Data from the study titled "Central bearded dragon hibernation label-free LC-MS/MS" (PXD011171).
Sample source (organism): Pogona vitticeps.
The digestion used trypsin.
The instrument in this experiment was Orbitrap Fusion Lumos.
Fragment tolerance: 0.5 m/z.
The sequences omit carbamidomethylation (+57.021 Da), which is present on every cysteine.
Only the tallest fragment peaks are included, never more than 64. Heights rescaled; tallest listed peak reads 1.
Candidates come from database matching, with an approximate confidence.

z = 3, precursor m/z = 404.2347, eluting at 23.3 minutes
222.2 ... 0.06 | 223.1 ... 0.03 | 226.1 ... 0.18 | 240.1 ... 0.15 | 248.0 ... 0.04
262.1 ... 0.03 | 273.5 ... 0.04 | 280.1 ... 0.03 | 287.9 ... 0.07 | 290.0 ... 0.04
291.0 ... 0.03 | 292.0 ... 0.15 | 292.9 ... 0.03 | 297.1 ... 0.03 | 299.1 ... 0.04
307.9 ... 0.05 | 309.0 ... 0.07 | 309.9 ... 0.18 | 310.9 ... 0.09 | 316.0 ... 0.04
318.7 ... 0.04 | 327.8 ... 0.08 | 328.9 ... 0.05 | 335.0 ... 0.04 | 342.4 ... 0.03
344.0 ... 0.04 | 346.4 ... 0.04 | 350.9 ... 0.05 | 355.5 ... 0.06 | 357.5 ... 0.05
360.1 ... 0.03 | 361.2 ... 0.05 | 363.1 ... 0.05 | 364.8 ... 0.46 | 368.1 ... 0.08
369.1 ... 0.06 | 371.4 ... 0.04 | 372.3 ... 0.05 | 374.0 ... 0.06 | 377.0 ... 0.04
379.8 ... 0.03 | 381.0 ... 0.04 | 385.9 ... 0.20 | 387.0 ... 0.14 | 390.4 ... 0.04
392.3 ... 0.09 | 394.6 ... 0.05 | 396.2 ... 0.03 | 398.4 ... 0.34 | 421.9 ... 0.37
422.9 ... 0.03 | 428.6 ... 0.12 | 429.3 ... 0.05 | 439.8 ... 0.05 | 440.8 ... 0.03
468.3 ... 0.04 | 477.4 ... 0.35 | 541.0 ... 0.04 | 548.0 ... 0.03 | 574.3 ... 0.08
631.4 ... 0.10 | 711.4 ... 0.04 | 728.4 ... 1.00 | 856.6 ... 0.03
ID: EKPKPGPSKSR
Reliability: 99%
PTMs: none
Elemental formula: C52H91N17O16
Theoretical neutral mass: 1209.6830 Da
Precursor error: -0.6 ppm
Cleavages seen: 5 of 10
From protein: UBX domain-containing protein 6 isoform X1 (UBXN6, A0ABM5EM55)
Protein positions: 34-44
Stretches of unproven order: E1-P3, P7-S8, K9-R11
Fragment annotation: 390.4 = y3 +KSR | 574.3 = y5 +PS | 631.4 = y6 +G | 728.4 = y7 +P | 364.8 = y7++ | 428.6 = y8++ +K | 372.3 = y3-H2O | 477.4 = y4 or y9++ | 398.4 = prec-H2O+++